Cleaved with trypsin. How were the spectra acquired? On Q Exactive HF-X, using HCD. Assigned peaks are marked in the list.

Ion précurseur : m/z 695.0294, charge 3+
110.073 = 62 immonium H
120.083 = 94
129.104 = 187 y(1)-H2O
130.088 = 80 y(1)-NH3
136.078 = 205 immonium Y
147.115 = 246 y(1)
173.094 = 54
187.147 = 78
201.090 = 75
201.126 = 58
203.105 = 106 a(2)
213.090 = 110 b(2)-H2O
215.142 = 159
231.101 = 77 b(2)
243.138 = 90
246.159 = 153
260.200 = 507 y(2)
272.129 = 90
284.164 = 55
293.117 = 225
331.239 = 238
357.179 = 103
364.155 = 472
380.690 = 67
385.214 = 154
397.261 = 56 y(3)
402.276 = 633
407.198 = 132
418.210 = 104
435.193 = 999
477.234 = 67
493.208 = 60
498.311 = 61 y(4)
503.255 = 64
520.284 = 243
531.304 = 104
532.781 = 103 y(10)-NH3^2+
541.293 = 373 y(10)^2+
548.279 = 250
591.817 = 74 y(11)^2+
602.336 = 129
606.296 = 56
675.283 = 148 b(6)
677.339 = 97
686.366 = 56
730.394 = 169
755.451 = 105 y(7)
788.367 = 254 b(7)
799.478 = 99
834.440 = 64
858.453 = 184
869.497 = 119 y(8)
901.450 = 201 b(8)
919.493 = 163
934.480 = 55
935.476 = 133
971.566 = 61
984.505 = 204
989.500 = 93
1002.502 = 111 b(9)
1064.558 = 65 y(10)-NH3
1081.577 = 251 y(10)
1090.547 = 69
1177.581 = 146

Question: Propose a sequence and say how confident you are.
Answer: TESGHYIITPDNGSLTHIK (almost certain, 99%)